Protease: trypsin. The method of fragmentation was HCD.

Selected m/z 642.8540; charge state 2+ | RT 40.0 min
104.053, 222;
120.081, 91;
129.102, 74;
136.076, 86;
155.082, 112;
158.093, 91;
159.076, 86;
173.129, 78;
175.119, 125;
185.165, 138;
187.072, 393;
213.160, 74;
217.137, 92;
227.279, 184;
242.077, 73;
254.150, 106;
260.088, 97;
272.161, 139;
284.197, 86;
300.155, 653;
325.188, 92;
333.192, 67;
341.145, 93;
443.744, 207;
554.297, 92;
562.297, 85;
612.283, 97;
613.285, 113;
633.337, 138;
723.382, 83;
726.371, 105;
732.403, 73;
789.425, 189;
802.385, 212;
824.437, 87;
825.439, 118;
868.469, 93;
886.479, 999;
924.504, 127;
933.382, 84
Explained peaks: 333.19 y2, 562.30 y4, 633.34 y5, 732.40 y6, 789.43 y7, 886.48 y8, 443.74 y8++, 187.07 b2, 300.16 b3, 129.10 y1-H2O, 868.47 y8-H2O, 159.08 a2, 272.16 a3, 155.08 PG internal, 185.17 IV-CO internal, 213.16 IV internal, 254.15 VPG internal, 325.19 PGVA internal, 554.30 PGVATQ internal
Leading candidate: GEIVPGVATQWK - confident
Chemical formula: C59H93N15O17 | Calculated mass: 1283.6874 Da | Matched intensity: 62% | Cleavages seen: 8 of 11 | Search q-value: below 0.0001 | Order not fixed by the main ion series: G1-E2, T9-Q10, W11-K12